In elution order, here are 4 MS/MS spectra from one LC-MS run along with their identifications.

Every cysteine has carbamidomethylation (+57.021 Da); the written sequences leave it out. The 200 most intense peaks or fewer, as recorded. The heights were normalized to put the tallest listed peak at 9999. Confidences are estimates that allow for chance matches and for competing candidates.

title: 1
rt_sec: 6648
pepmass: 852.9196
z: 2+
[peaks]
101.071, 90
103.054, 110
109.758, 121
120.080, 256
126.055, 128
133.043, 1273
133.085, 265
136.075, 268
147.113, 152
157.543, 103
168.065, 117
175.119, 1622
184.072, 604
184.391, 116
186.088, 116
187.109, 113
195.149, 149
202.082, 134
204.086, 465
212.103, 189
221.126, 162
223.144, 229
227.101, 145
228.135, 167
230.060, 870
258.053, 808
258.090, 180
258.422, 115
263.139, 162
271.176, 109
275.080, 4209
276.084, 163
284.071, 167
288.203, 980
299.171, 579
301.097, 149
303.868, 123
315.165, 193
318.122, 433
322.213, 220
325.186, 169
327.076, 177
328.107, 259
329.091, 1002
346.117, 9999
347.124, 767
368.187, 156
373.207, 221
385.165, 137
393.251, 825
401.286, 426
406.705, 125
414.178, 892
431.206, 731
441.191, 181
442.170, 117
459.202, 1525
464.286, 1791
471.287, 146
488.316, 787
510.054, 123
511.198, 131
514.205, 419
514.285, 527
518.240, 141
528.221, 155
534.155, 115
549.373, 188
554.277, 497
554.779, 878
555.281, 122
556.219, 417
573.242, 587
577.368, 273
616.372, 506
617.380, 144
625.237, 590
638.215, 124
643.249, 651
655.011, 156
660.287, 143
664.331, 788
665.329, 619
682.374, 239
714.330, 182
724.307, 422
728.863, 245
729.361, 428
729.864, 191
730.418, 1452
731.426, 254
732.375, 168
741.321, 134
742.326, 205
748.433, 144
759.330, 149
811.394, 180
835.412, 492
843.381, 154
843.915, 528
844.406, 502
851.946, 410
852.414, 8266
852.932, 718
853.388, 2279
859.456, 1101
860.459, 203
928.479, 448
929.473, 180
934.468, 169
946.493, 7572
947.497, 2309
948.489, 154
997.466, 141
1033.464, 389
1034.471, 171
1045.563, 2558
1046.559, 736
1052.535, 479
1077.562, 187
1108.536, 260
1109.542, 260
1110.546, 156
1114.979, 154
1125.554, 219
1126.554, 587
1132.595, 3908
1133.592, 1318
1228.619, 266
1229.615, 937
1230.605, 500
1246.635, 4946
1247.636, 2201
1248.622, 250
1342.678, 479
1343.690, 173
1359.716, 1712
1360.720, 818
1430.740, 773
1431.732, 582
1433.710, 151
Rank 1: CNALNSVSENQSLLR
Match confidence: confident
Alternatives: none
Annotated peaks:
101.071: imm(Q)
133.043: a1
175.119: y1
184.072: int(NS-H2O)
186.088: int(NA)
187.109: int(SV)
202.082: int(NS)
228.135: int(LN)
258.053: b2-NH3
271.176: y2-NH3
275.080: b2
276.084: b2 M+1
288.203: y2
299.171: int(NAL)
315.165: int(LNS)
318.122: a3
328.107: b3-H2O
329.091: b3-NH3
346.117: b3
347.124: b3 M+1
401.286: y3
431.206: a4
441.191: b4-H2O
442.170: b4-NH3
459.202: b4
471.287: y4-NH3
488.316: y4
514.285: y9-H2O 2+
556.219: b5-NH3
573.242: b5
616.372: y5
617.380: y5 M+1
643.249: b6-NH3
730.418: y6
731.426: y6 M+1
741.321: b7-H2O
742.326: b7-NH3
843.915: parent-H2O 2+
844.406: parent-NH3 2+
859.456: y7
860.459: y7 M+1
928.479: y8-H2O
946.493: y8
947.497: y8 M+1
1045.563: y9
1046.559: y9 M+1
1132.595: y10
1133.592: y10 M+1
1228.619: y11-H2O
1229.615: y11-NH3
1246.635: y11
1247.636: y11 M+1
1342.678: y12-NH3
1343.690: y12-NH3 M+1
1359.716: y12
1360.720: y12 M+1
1430.740: y13
1431.732: y13 M+1

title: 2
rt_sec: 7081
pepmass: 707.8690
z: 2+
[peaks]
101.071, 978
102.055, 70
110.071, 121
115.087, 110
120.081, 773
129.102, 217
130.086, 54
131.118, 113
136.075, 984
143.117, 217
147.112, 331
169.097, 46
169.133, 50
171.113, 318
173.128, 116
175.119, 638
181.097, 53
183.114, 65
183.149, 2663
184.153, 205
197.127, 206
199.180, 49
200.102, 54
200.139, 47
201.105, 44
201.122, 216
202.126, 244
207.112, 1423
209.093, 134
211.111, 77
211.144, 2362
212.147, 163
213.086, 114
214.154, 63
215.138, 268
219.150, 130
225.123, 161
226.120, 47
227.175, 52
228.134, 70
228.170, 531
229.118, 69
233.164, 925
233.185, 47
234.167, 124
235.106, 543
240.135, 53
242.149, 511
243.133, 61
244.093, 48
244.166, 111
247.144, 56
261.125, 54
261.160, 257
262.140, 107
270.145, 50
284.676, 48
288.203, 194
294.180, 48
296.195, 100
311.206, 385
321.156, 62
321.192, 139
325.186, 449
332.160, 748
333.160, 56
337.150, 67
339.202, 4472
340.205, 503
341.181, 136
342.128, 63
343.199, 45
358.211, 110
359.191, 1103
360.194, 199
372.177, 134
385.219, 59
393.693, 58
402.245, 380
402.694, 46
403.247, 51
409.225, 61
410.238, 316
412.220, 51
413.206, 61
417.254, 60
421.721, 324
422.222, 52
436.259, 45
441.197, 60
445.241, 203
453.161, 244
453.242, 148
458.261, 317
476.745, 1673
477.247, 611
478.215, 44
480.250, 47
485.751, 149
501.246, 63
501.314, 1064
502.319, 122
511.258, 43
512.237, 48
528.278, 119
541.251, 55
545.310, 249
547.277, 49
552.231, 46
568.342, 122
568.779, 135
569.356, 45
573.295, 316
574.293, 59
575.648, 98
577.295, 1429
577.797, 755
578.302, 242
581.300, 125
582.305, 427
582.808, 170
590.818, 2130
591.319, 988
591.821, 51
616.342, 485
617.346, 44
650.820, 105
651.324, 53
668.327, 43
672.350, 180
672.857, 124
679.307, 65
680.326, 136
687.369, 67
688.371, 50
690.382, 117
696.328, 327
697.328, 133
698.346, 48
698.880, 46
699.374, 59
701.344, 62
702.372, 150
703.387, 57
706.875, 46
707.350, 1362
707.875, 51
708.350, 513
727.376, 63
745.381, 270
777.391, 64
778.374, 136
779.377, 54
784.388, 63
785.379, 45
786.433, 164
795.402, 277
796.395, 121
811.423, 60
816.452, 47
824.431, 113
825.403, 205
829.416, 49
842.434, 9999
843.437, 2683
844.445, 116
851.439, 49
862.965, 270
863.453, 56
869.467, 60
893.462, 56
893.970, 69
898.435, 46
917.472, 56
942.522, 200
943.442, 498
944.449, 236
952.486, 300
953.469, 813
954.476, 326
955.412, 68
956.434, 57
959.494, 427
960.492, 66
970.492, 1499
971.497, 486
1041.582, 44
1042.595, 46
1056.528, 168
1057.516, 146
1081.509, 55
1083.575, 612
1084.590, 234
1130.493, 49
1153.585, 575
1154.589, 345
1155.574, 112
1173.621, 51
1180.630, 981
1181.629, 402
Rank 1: AYPLQPEDVNLR
Match confidence: confident
Alternatives: none
Annotated peaks:
101.071: imm(Q)
102.055: imm(E)
136.075: imm(Y)
175.119: y1
183.149: int(PL-CO)
184.153: int(PL-CO) M+1
200.139: int(NL-CO)
207.112: a2
211.144: int(PL)
212.147: int(PL) M+1
214.154: int(LQ-CO)
226.120: int(QP)
228.134: int(NL)
235.106: b2
242.149: int(LQ)
288.203: y2
332.160: b3
333.160: b3 M+1
339.202: int(PLQ)
340.205: int(PLQ) M+1
342.128: int(PED)
385.219: y3-NH3
402.245: y3
403.247: y3 M+1
413.206: y7-NH3 2+
421.721: y7 2+
422.222: y7 2+ M+1
441.197: int(PEDV)
445.241: b4
476.745: y8-H2O 2+
477.247: y8-H2O 2+ M+1
485.751: y8 2+
501.314: y4
502.319: y4 M+1
582.305: y10-NH3 2+
582.808: y10-NH3 2+ M+1
590.818: y10 2+
591.319: y10 2+ M+1
591.821: y10 2+ M+2
616.342: y5
617.346: y5 M+1
668.327: int(PEDVNL)
672.350: y11 2+
672.857: y11 2+ M+1
680.326: int(PLQPED)
727.376: y6-H2O
745.381: y6
824.431: y7-H2O
825.403: y7-NH3
842.434: y7
843.437: y7 M+1
844.445: y7 M+2
952.486: y8-H2O
953.469: y8-NH3
954.476: y8-NH3 M+1
970.492: y8
971.497: y8 M+1
1083.575: y9
1180.630: y10
1181.629: y10 M+1

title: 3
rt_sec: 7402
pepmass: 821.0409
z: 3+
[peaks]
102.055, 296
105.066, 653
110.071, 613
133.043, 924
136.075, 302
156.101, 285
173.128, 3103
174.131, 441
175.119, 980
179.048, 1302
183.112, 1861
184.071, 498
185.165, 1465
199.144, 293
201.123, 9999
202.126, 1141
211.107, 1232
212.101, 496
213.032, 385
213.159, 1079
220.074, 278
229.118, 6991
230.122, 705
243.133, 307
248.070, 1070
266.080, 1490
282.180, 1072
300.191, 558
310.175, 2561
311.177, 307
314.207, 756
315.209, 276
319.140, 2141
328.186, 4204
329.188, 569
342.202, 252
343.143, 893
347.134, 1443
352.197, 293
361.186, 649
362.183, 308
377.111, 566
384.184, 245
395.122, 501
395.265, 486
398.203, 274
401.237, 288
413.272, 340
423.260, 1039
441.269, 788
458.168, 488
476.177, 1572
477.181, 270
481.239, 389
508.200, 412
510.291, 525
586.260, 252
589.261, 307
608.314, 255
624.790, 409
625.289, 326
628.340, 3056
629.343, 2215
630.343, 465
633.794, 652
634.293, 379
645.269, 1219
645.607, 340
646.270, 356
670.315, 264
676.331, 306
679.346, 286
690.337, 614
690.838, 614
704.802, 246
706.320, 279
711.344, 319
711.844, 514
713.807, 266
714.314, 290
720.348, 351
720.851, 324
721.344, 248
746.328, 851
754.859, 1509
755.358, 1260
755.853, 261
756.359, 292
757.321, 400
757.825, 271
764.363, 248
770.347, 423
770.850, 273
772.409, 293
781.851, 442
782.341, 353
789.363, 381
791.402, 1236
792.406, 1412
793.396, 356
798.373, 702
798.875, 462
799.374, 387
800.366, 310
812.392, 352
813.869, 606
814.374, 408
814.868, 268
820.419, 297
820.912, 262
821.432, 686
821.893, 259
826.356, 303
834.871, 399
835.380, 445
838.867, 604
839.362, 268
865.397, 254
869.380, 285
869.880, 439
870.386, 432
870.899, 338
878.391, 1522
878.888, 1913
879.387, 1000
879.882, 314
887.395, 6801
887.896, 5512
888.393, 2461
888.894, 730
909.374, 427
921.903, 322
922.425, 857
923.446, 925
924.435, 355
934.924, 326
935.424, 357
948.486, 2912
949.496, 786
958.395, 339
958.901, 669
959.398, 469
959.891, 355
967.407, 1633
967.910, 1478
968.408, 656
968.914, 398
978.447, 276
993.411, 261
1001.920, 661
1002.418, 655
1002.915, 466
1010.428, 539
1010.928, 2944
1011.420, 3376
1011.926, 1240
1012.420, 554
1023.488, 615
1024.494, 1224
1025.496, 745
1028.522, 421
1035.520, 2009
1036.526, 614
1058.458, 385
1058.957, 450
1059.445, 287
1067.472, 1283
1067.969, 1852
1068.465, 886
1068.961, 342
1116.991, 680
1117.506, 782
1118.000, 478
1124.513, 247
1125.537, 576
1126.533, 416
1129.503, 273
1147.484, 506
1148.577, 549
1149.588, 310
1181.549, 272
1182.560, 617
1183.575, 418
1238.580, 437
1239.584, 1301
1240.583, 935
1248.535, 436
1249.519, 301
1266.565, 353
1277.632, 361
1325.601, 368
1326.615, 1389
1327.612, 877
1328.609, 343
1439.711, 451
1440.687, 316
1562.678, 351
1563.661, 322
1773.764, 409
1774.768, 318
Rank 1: EVVLSCPNGGSLTHTYTHIESC
Match confidence: confident
Alternatives: none
Annotated peaks:
102.055: a1
110.071: imm(H)
133.043: imm(C(cam))
136.075: imm(Y)
179.048: y1
185.165: int(VL-CO)
199.144: int(VV)
201.123: a2
202.126: a2 M+1
211.107: b2-H2O
212.101: int(PN)
213.159: int(VL)
229.118: b2
230.122: b2 M+1
243.133: int(IE)
248.070: y2-H2O
266.080: y2
300.191: a3
310.175: b3-H2O
311.177: b3-H2O M+1
328.186: b3
329.188: b3 M+1
352.197: int(LTH)
377.111: y3-H2O
395.122: y3
413.272: a4
423.260: b4-H2O
441.269: b4
481.239: int(THIE)
508.200: y4
510.291: b5-H2O
645.269: y5
646.270: y5 M+1
670.315: b6-H2O
781.851: y14 2+
838.867: y15 2+
839.362: y15 2+ M+1
878.391: y16-H2O 2+
878.888: y16-NH3 2+
879.387: y16-NH3 2+ M+1
879.882: y16-NH3 2+ M+2
887.395: y16 2+
887.896: y16 2+ M+1
888.393: y16 2+ M+2
888.894: y16 2+ M+3
909.374: y7
958.395: y17-H2O 2+
958.901: y17-NH3 2+
959.398: y17-NH3 2+ M+1
959.891: y17-NH3 2+ M+2
967.407: y17 2+
967.910: y17 2+ M+1
968.408: y17 2+ M+2
968.914: y17 2+ M+3
1001.920: y18-H2O 2+
1002.418: y18-H2O 2+ M+1
1002.915: y18-H2O 2+ M+2
1010.428: y8
1010.928: y18 2+
1058.458: y19-H2O 2+
1058.957: y19-H2O 2+ M+1
1067.472: y19 2+
1067.969: y19 2+ M+1
1068.465: y19 2+ M+2
1068.961: y19 2+ M+3
1116.991: y20 2+
1147.484: y9
1248.535: y10
1562.678: y14
1773.764: y16
1774.768: y16 M+1

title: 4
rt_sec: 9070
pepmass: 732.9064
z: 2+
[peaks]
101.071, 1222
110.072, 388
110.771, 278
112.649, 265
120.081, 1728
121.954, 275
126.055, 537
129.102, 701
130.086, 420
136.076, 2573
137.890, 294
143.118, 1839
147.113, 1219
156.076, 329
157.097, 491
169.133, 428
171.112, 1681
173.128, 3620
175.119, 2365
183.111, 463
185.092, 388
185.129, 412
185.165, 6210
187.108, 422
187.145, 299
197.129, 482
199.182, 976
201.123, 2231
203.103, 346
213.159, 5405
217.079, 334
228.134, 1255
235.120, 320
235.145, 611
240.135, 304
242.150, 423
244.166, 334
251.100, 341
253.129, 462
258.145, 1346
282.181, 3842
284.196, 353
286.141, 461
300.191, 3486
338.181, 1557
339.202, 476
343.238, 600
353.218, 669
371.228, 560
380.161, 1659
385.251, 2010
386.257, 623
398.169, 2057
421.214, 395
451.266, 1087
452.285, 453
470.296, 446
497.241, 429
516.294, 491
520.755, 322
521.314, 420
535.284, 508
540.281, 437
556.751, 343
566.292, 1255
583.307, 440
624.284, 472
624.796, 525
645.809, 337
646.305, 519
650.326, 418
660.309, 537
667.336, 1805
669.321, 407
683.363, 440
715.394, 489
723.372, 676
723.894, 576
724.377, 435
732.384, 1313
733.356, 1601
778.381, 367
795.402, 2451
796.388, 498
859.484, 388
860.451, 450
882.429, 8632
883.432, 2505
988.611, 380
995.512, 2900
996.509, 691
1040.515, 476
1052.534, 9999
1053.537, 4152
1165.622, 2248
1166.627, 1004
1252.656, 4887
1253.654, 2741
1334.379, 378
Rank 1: VLSLGLSQTDIYR
Match confidence: confident
Alternatives: none
Annotated peaks:
101.071: imm(Q)
136.076: imm(Y)
143.118: int(LG-CO)
171.112: int(LG)
173.128: int(LS-CO)
175.119: y1
183.111: int(LS-H2O)
185.165: a2
201.123: int(LS)
213.159: b2
240.135: int(SLG-H2O)
258.145: int(SLG)
282.181: b3-H2O
284.196: int(LGL)
300.191: b3
338.181: y2
371.228: int(LSLG)
451.266: y3
452.285: b5-H2O
470.296: b5
566.292: y4
583.307: y10 2+
667.336: y5
723.894: parent-H2O 2+
795.402: y6
882.429: y7
883.432: y7 M+1
995.512: y8
996.509: y8 M+1
1052.534: y9
1053.537: y9 M+1
1165.622: y10
1166.627: y10 M+1
1252.656: y11
1253.654: y11 M+1

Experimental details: The sample derives from Homo sapiens. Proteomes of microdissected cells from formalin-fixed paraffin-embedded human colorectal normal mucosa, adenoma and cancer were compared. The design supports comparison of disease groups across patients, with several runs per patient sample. The sample: material: colorectal tissue, microdissected cells (FFPE); clinical group: normal mucosa. The peptide ions were fragmented by HCD.